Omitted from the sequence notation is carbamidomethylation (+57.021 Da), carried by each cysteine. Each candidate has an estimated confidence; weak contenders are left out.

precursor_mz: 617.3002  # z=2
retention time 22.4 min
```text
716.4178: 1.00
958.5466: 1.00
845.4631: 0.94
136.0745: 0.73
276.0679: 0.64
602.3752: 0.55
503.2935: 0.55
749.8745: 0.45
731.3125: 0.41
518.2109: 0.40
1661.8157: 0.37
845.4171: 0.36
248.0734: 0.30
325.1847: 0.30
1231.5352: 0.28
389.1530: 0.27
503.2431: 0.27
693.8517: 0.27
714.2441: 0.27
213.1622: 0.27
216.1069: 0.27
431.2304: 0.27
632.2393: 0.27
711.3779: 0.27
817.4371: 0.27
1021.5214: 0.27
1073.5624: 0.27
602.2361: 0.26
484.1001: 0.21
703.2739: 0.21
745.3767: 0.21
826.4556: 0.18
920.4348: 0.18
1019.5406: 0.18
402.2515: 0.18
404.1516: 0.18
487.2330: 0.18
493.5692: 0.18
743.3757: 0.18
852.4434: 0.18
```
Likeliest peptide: CDLENVTNLR (confidence 99%)
Matched intensity: 45%; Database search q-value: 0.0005; From protein: Uncharacterized protein (T265_01902, A0A075A8C0); Protein's organism: Opisthorchis viverrini; Precursor neutral mass: 1232.586 Da
Assigned peaks: y6 = 716.4178 | y8 = 958.5466 | y7 = 845.4631 | b2 = 276.0679 | y5 = 602.3752 | y4 = 503.2935 | b6 = 731.3125 | a2 = 248.0734 | b3 = 389.1530 | b5 = 632.2393 | y9 = 1073.5624 | y3 = 402.2515

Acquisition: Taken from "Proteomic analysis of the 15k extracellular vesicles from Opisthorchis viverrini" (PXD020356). Species sampled: Opisthorchis viverrini. Recorded for this sample: material: extracellular vesicles pelleting at 15,000 g (microvesicles); extract: EV cargo (luminal) proteins. The proteins had been digested by trypsin. The data come from TripleTOF 6600.